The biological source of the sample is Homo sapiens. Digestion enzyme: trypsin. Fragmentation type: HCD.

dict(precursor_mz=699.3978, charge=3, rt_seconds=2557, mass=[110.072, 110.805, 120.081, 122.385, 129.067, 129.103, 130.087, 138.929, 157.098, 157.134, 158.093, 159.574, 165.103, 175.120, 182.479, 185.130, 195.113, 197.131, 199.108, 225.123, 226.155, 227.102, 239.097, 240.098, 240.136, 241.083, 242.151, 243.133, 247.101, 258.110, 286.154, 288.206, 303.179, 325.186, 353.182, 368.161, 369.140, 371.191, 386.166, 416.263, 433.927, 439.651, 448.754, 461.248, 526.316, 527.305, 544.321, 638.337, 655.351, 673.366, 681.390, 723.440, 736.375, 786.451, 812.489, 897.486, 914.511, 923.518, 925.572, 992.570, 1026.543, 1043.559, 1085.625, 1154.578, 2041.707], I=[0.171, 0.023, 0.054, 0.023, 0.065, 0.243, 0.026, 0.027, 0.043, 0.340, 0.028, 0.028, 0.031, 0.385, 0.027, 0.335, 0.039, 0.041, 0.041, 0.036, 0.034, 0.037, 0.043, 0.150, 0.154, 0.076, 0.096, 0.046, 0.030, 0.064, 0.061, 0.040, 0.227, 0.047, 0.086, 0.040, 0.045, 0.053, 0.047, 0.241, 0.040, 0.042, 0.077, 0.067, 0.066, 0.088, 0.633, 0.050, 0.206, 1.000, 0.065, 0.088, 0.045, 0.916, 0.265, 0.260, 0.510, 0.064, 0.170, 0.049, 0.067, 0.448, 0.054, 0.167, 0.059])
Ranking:
1) LAEKKELLQEQLEQLQR: firm
Calculated mass: 2095.1637 Da
Precursor mass error: +3.7 ppm
Share of listed intensity explained: 73%
Cleavages seen: 11 of 16
Residues whose order the peaks leave open: L1-A2, E3-L7
Matched peaks:
673.37: y5
786.45: y6
544.32: y4
914.51: y7
1043.56: y8
175.12: y1
157.13: a2
185.13: b2
812.49: b7
416.26: y3
303.18: y2
655.35: y5-18
925.57: b8
1154.58: y9-17
240.10: internal-QE-18
242.15: internal-LQ
353.18: internal-LQE-18
448.75: y7-18^2
681.39: b6-18
258.11: internal-QE
286.15: y2-17
371.19: internal-LQE
386.17: internal-QEQ
243.13: internal-EL
368.16: internal-QEQ-18
225.12: internal-EL-18
158.09: y1-17